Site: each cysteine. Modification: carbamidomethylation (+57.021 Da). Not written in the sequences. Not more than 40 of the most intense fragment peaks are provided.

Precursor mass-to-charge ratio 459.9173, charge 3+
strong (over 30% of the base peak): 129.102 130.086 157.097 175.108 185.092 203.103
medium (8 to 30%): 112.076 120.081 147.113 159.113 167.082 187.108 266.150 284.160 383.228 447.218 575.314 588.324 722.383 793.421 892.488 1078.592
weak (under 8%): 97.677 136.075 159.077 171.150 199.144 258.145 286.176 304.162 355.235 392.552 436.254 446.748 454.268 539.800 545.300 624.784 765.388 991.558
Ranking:
1. TTPSVVAFKGNEK (0.99)
Monoisotopic mass: 1376.7300 Da
Cleavages seen: 9 of 12
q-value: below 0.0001
Observed mass: 1376.730 Da
Ions assigned:
120.08: imm(F)
129.10: y1-H2O
130.09: y1-NH3
147.11: y1
159.11: int(SV-CO)
171.15: int(VV-CO)
175.11: a2
185.09: b2-H2O
187.11: int(SV)
199.14: int(VV)
203.10: b2
258.15: y2-H2O
266.15: int(PSV-H2O)
284.16: int(PSV)
286.18: int(SVV)
383.23: int(PSVV)
392.55: y11+++
446.75: y8++
447.22: y4
454.27: int(PSVVA)
539.80: y10++
575.31: y5
588.32: y11++
722.38: y6
793.42: y7
892.49: y8
991.56: y9
1078.59: y10

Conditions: The study's record names Leishmania tarentolae and Trypanosoma cruzi cruzi. The digesting enzyme was trypsin. For these measurements the instrument was Q Exactive and fragmentation was done by HCD.